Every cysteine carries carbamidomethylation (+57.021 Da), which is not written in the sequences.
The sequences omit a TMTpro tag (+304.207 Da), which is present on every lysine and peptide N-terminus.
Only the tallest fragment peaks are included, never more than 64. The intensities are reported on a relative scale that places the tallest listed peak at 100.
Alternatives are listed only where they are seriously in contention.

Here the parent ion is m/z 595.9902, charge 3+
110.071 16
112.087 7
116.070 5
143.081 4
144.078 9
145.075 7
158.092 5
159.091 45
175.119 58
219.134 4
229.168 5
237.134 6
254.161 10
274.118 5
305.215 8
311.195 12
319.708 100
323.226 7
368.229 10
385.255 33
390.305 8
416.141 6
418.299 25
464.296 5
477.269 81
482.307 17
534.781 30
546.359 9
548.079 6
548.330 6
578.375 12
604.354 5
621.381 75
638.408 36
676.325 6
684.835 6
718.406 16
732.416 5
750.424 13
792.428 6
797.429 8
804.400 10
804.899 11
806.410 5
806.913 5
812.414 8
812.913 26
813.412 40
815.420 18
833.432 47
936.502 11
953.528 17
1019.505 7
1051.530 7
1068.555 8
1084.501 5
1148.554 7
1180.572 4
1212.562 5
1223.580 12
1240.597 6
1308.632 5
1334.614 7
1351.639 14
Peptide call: IQGDDWEPRPLR
Confidence: 0.99
Modifications: only the fixed ones
Explained intensity: 74%
Source protein: BAG family molecular chaperone regulator 3 (BAG3, O95817)
Neutral mass: 1784.949 Da
Fragment ions:
110.071 16 unknown
112.087 7 immonium R-NH3
116.070 5 unknown
143.081 4 unknown
144.078 9 unknown
145.075 7 unknown
158.092 5 y1-NH3
159.091 45 immonium W
175.119 58 y1
219.134 4 unknown
229.168 5 unknown
237.134 6 unknown
254.161 10 int(PR)
274.118 5 unknown
305.215 8 whole tag
311.195 12 y5-NH3^2
319.708 100 y5^2
323.226 7 unknown
368.229 10 y3-NH3
385.255 33 y3
390.305 8 a1
416.141 6 int(QGDD)
418.299 25 b1
464.296 5 int(PRPL)
477.269 81 y7^2
482.307 17 unknown
534.781 30 y8^2
546.359 9 b2
548.079 6 unknown
548.330 6 unknown
578.375 12 unknown
604.354 5 unknown
621.381 75 y5-NH3
638.408 36 y5
676.325 6 y11-NH3^2
684.835 6 y11^2
718.406 16 b4
732.416 5 unknown
750.424 13 y6-NH3
792.428 6 unknown
797.429 8 unknown
804.400 10 unknown
804.899 11 unknown
806.410 5 unknown
806.913 5 unknown
812.414 8 unknown
812.913 26 unknown
813.412 40 unknown
815.420 18 b5-H2O
833.432 47 b5
936.502 11 y7-NH3
953.528 17 y7
1019.505 7 b6
1051.530 7 y8-NH3
1068.555 8 y8
1084.501 5 unknown
1148.554 7 b7
1180.572 4 unknown
1212.562 5 unknown
1223.580 12 y10-NH3
1240.597 6 y10
1308.632 5 unknown
1334.614 7 unknown
1351.639 14 y11-NH3

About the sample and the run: Sample from Homo sapiens. Conditions of this sample: material: cells. The digest was prepared with trypsin. The spectra were recorded with HCD fragmentation.